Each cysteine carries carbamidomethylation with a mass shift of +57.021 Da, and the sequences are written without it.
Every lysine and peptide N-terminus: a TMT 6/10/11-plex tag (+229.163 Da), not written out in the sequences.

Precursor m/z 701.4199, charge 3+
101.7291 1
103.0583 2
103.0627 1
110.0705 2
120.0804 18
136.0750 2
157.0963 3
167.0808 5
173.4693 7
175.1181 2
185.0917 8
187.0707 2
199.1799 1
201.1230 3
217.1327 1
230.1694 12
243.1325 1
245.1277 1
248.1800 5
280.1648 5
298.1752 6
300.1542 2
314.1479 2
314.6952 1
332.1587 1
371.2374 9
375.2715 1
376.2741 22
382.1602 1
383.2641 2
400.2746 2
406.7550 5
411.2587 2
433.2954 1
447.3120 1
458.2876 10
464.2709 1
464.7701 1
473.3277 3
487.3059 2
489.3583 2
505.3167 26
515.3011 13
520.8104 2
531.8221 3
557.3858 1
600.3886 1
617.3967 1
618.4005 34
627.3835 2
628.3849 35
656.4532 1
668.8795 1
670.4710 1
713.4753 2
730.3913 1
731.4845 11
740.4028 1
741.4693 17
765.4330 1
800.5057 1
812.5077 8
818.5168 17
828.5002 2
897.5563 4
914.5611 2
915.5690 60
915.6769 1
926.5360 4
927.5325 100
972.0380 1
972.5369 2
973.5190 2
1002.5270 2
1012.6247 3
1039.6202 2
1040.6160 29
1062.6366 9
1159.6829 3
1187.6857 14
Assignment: GIDLIADIFPSILEK
ID confidence: high
Calculated mass: 2101.2440 Da; Error: -2.9 ppm; Share of listed intensity explained: 85%; Bonds covered: 13 of 14; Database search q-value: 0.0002; Protein: alpha-1,3-glucan synthase (CTHT_0020670, G0S3E0); Position in protein: 1480-1494; Measured neutral mass: 2101.238 Da; Residues the ladder does not order: G1-I2
Labelled peaks: 120.0804 -> immonium F, 157.0963 -> internal PS-CO, 167.0808 -> internal PS-H2O, 185.0917 -> internal PS, 187.0707 -> internal AD, 201.1230 -> internal SI, 217.1327 -> internal FP-CO, 230.1694 -> whole tag, 243.1325 -> internal LE, 245.1277 -> internal FP, 280.1648 -> internal PSI-H2O, 298.1752 -> internal PSI, 300.1542 -> internal IAD, 314.1479 -> internal FPS-H2O, 332.1587 -> internal FPS, 376.2741 -> y1, 400.2746 -> b2, 411.2587 -> internal PSIL, 458.2876 -> y6^2+, 487.3059 -> a3, 505.3167 -> y2, 515.3011 -> b3, 531.8221 -> y7^2+, 600.3886 -> y3-H2O, 618.4005 -> y3, 628.3849 -> b4, 713.4753 -> y4-H2O, 731.4845 -> y4, 741.4693 -> b5, 800.5057 -> y5-H2O, 812.5077 -> b6, 818.5168 -> y5, 897.5563 -> y6-H2O, 915.5690 -> y6, 927.5325 -> b7, 1012.6247 -> a8, 1040.6160 -> b8, 1062.6366 -> y7, 1159.6829 -> a9, 1187.6857 -> b9

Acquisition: Species: Thermochaetoides thermophila. The protease used was trypsin. Instrument: Q Exactive Plus; fragmentation: HCD.